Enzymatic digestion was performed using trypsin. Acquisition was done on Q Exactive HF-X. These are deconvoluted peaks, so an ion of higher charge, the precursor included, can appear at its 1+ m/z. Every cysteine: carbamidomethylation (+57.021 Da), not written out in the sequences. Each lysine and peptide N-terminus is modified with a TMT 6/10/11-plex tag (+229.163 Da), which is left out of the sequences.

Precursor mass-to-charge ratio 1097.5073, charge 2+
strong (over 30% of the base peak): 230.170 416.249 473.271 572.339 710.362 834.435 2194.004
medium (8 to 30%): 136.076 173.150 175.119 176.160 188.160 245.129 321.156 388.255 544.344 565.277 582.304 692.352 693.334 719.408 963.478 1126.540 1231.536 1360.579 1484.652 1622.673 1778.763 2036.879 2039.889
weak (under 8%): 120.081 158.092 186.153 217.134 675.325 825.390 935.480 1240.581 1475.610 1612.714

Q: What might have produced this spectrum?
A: WGVFDEYNEDQPFYR
Conf.: 99%

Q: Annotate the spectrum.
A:
120.081,imm. F
136.076,imm. Y
158.092,y1-NH3
175.119,y1
217.134,int(PF-CO)
230.170,intact tag
245.129,int(PF)
321.156,y2-NH3
388.255,a1
416.249,b1
473.271,b2
544.344,a3
565.277,y4-NH3
572.339,b3
582.304,y4
693.334,y5-NH3
710.362,y5
719.408,b4
825.390,y6
834.435,b5
935.480,a6
963.478,b6
1126.540,b7
1231.536,y9
1240.581,b8
1360.579,y10
1475.610,y11
1484.652,b10
1612.714,b11
1622.673,y12
1778.763,y14
2194.004,p

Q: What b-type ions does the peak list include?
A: b1, b2, b3, b4, b5, b6, b7, b8, b10 and b11.

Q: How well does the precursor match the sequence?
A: -0.3 ppm, based on a calculated m/z of 1097.5076.